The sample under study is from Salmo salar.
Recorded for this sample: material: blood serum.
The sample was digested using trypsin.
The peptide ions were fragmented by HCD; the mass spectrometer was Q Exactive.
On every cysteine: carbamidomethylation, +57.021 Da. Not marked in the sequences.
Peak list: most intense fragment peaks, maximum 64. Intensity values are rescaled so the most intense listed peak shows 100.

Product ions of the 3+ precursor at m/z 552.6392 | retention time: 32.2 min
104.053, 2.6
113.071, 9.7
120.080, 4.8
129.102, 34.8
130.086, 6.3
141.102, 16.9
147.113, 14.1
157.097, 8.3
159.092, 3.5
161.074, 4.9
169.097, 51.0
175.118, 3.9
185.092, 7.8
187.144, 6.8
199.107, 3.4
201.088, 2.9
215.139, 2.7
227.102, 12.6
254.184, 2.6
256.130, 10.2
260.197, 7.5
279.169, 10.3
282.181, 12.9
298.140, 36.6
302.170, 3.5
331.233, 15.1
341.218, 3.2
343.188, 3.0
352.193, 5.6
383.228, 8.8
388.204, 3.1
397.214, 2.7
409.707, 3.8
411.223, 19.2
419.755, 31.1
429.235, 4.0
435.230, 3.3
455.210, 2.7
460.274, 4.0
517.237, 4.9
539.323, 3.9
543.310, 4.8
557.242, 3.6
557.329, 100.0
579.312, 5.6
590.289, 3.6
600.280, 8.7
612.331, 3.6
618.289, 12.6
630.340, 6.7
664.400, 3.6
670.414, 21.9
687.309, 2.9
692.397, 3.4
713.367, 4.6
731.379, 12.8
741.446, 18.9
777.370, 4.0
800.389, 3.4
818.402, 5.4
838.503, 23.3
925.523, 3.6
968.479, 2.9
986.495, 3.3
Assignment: GMKAETLSPAIPEALK
How sure: 0.99
PTMs: none | Monoisotopic mass: 1654.8964 Da | Precursor error: -0.4 ppm | Protein: Apolipoprotein B-100 isoform X1 (apobb.1, A0A1S3M8X5) | Organism: Salmo salar | Neutral mass: 1654.896 Da
Assigned peaks: 104.053 imm. M; 129.102 y1-H2O; 130.086 y1-NH3; 141.102 PA-CO internal; 147.113 y1; 157.097 SP-CO internal; 161.074 a2; 169.097 PA internal; 185.092 SP internal; 187.144 TL-CO internal; 199.107 PE-CO internal; 201.088 AE internal; 215.139 TL internal; 227.102 PE internal; 256.130 SPA internal; 260.197 y2; 279.169 y5²⁺; 282.181 PAI internal; 298.140 PEA internal; 302.170 TLS internal; 331.233 y3; 388.204 b4; 409.707 b8²⁺; 411.223 AIPE internal; 419.755 y8²⁺; 460.274 y4; 517.237 b5; 539.323 y5-H2O; 557.329 y5; 579.312 PAIPEA internal; 600.280 b6-H2O; 618.289 b6; 670.414 y6; 713.367 b7-H2O; 731.379 b7; 741.446 y7; 800.389 b8-H2O; 818.402 b8; 838.503 y8; 925.523 y9; 968.479 b10-H2O; 986.495 b10